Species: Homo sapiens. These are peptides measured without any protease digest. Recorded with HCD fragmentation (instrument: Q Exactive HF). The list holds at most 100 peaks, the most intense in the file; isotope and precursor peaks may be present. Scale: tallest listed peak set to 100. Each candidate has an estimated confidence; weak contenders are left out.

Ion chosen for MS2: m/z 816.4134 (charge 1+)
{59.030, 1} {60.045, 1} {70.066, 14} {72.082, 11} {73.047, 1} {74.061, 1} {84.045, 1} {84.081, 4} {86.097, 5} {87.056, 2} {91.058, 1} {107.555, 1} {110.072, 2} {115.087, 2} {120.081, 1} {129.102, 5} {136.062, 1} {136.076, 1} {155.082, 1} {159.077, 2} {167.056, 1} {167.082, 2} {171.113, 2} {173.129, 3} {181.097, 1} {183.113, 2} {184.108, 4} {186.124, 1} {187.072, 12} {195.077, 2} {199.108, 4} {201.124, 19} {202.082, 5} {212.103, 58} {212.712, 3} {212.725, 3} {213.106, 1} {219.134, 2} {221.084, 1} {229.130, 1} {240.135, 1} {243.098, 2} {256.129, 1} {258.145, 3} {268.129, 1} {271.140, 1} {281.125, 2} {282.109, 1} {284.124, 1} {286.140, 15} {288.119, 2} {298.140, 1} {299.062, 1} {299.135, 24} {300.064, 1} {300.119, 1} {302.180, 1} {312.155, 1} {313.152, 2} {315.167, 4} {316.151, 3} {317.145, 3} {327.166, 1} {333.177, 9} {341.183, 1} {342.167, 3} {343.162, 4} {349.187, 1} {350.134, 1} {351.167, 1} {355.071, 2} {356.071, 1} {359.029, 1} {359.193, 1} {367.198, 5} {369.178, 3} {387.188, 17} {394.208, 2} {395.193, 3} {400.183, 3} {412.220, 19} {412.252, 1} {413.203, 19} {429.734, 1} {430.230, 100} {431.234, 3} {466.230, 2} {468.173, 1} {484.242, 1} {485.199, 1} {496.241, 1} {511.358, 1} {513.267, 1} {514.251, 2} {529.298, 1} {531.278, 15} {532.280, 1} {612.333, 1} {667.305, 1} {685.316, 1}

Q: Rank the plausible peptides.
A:
* GEVTPNSL (confidence 99%)

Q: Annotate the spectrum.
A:
219.134: y2
333.177: y3
430.230: y4
531.278: y5
187.072: b2
286.140: b3
387.188: b4
484.242: b5
685.316: b7
201.124: y2-H2O
315.167: y3-H2O
412.220: y4-H2O
413.203: y4-NH3
513.267: y5-H2O
514.251: y5-NH3
612.333: y6-H2O
369.178: b4-H2O
466.230: b5-H2O
667.305: b7-H2O
159.077: a2
258.145: a3
359.193: a4
171.113: int. TP-CO
181.097: int. TP-H2O
184.108: int. PN-CO
199.108: int. TP
202.082: int. NS
212.103: int. PN
281.125: int. PNS-H2O
299.135: int. PNS
313.152: int. TPN
400.183: int. TPNS
60.045: imm S
70.066: imm P
72.082: imm V
74.061: imm T
84.045: imm E-H2O
86.097: imm L/I
87.056: imm N
213.106: int. PN M+1
431.234: y4 M+1
532.280: y5 M+1

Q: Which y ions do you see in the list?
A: y2, y3, y4 and y5.

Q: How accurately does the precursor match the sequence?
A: Error in ppm: +4.4 (calculated m/z 816.4098).

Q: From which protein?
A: Ankyrin repeat and KH domain-containing protein 1 (ANKHD1, Q8IWZ3), residues 1650 to 1657.

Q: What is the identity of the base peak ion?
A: m/z 430.230, ion y4, the last 4 residues (PNSL), charge 1+.